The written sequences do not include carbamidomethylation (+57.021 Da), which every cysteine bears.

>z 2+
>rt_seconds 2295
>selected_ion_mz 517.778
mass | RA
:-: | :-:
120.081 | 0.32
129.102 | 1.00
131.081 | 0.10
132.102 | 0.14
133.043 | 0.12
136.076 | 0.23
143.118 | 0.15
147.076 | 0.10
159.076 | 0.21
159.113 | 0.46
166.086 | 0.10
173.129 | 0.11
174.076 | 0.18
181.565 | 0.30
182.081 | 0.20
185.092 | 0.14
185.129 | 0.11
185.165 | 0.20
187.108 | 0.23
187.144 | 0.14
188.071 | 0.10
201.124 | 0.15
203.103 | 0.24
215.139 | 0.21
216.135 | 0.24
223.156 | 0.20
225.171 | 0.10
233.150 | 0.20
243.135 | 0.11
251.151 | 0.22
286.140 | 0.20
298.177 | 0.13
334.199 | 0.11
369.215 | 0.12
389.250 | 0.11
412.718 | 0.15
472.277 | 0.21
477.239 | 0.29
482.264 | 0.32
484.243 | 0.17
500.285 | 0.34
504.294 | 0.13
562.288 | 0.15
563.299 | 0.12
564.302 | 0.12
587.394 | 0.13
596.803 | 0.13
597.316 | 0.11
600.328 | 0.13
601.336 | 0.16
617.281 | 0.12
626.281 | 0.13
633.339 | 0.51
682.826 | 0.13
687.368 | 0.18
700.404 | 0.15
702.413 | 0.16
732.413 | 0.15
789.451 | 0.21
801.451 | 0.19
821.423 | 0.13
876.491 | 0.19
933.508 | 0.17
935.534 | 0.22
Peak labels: 131.08 (a2) | 132.10 (y1) | 159.08 (b2) | 587.39 (y5) | 702.41 (y6) | 789.45 (y7) | 876.49 (y8) | 933.51 (y9)
Sequence: TGSSDSRVIL, 90%
Modifications: none
Theoretical neutral mass: 1033.5404 Da
Matched intensity: 11%
Backbone bonds with an ion: 6 of 9
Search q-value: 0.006

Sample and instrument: Taxon: Homo sapiens. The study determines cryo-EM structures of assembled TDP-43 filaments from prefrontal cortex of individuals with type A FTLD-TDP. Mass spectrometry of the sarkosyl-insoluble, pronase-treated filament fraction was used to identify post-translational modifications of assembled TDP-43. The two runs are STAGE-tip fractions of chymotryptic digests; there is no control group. The peptides come from proteins digested with chymotrypsin. Instrument = Orbitrap Eclipse; fragmentation = HCD.